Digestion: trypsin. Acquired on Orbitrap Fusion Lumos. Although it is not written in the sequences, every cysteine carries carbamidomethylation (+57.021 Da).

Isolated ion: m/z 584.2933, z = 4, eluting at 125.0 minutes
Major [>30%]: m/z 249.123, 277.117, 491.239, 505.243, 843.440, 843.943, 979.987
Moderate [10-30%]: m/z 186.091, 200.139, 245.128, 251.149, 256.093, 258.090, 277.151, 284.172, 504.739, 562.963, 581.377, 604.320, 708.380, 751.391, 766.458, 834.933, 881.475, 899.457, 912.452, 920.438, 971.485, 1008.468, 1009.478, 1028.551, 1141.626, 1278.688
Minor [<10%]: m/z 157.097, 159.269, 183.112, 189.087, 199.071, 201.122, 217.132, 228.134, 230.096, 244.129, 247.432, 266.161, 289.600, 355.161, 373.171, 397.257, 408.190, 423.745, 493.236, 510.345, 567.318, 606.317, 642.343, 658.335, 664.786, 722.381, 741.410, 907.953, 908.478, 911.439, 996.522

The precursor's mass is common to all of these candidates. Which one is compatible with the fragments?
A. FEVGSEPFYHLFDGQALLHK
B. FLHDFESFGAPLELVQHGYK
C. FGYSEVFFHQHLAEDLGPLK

FEVGSEPFYHLFDGQALLHK (A). b and y ion matches: 13 for A, 0 for B and 0 for C.

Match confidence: 99%
Fragment assignments:
a2	249.123
b2	277.117
y14^2+i	843.943
y14^2	843.440
y17^2	979.987
y2	284.172
y10	1141.626
y9	1028.551
y7	766.458
y5	581.377
y17-17^2	971.485
y14-17^2	834.933
y8	881.475
y11	1278.688
internal HL	251.149
y15-17^2	899.457
internal PF	245.128
y3	397.257
y15^2	907.953
y4	510.345
internal PFYHL	658.335
y2-18	266.161
internal EVGS	373.171
internal PFY	408.190
internal VGS	244.129
internal VG	157.097
internal PF-28	217.132